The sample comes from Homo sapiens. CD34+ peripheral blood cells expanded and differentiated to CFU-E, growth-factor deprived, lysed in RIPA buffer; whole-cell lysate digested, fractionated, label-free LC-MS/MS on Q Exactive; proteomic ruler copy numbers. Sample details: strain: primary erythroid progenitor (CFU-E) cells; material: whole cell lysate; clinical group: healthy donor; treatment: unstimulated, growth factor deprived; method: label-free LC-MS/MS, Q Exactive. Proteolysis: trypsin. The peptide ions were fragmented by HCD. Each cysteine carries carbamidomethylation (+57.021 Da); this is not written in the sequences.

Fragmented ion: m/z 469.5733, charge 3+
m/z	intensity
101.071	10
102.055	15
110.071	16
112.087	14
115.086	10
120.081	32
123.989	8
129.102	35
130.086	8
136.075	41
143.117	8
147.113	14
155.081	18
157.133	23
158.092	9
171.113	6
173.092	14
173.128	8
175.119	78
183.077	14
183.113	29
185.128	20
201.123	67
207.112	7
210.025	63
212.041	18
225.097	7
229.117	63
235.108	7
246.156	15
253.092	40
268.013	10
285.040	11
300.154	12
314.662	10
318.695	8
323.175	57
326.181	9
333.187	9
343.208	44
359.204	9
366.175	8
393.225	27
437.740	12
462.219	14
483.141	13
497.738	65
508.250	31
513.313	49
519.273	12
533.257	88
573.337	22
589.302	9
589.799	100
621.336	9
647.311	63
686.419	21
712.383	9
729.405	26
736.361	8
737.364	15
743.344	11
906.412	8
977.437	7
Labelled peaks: 175.119 = y1 | 323.175 = y5(2+) | 462.219 = y7(2+) | 497.738 = y8(2+) | 533.257 = y9(2+) | 589.799 = y10(2+) | 647.311 = y11(2+) | 229.117 = b2 | 158.092 = y1-NH3 | 314.662 = y5-NH3(2+) | 743.344 = y6-NH3 | 906.412 = y7-NH3 | 977.437 = y8-NH3 | 201.123 = a2 | 157.133 = internal LA-CO | 185.128 = internal LA | 207.112 = internal AY-CO | 235.108 = internal AY | 300.154 = internal DLA | 101.071 = Q immonium | 102.055 = E immonium | 112.087 = R-NH3 immonium | 136.075 = Y immonium
Candidate: LDLAAYDQEGRR
Chance of being right: 99%
Modified residues: none | Elemental formula: C59H95N19O21 | Calculated monoisotopic mass: 1405.6950 Da | Intensity explained: 52% | Cleavages seen: 7 of 11 | Precursor neutral mass: 1405.698 Da | Order not shown by the fragments: Y6-D7, Q8-R11